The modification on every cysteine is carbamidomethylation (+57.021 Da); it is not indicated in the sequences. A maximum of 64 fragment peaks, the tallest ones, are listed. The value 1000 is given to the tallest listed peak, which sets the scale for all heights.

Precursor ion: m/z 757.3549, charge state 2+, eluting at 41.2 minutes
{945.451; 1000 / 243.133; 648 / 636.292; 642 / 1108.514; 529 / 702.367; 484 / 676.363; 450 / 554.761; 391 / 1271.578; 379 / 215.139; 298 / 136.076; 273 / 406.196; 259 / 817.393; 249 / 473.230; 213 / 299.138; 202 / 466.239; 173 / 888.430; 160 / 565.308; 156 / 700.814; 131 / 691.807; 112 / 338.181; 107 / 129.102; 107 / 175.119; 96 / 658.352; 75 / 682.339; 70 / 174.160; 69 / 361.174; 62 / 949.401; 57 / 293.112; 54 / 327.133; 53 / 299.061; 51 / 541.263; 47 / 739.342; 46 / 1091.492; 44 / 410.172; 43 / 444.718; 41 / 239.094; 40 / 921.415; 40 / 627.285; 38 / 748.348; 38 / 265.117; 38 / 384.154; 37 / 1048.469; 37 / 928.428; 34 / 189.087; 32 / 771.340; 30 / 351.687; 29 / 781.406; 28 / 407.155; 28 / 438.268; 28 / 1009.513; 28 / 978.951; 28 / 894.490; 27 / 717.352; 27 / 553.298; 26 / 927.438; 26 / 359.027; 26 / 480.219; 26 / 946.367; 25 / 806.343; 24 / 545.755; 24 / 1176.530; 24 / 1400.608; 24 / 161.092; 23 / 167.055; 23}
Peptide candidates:
1) LEYYGADHVQYR [0.99]
Modifications: none
Calculated monoisotopic mass: 1512.6997 Da
Error: -3.0 ppm
Intensity explained: 83%
Bond coverage: 11 of 11
Order taken from the database: none
Matched peaks:
  175.12 y1
  338.18 y2
  466.24 y3
  565.31 y4
  702.37 y5
  817.39 y6
  888.43 y7
  444.72 y7^2+
  945.45 y8
  473.23 y8^2+
  1108.51 y9
  554.76 y9^2+
  1271.58 y10
  636.29 y10^2+
  1400.61 y11
  700.81 y11^2+
  243.13 b2
  406.20 b3
  949.40 b8
  1048.47 b9
  1176.53 b10
  927.44 y8-H2O
  928.43 y8-NH3
  1091.49 y9-NH3
  545.76 y9-H2O^2+
  627.29 y10-H2O^2+
  691.81 y11-H2O^2+
  215.14 a2
  748.35 precursor-H2O^2+
  265.12 int. EY-CO
  293.11 int. EY
  299.14 int. YY-CO
  327.13 int. YY
  384.15 int. YYG
  407.16 int. YGAD
  480.22 int. DHVQ
  136.08 immonium Y

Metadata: Proteins were subjected to digestion with trypsin. Acquisition instrument: Q Exactive HF.